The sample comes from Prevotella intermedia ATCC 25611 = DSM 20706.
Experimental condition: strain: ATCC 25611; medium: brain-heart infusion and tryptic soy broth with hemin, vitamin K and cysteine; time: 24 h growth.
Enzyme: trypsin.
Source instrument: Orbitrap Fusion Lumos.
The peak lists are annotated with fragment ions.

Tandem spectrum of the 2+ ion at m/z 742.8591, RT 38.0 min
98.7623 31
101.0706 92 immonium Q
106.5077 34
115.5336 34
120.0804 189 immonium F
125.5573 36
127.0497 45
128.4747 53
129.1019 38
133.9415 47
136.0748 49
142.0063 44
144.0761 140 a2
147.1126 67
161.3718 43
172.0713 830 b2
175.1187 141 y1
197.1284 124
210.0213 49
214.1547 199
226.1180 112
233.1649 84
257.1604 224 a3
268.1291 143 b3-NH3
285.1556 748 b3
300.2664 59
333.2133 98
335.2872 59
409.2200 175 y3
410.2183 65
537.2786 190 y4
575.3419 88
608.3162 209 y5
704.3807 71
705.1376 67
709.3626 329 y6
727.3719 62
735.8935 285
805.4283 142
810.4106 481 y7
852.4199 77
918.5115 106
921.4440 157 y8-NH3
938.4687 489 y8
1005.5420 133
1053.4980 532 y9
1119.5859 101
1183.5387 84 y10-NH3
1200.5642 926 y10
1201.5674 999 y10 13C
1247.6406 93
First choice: NGIFDQTTAQSFR
How sure: secure, 99%
Mods: none
Formula: C64H97N19O22
Calculated mass: 1483.7056 Da
Bonds covered: 10 of 12
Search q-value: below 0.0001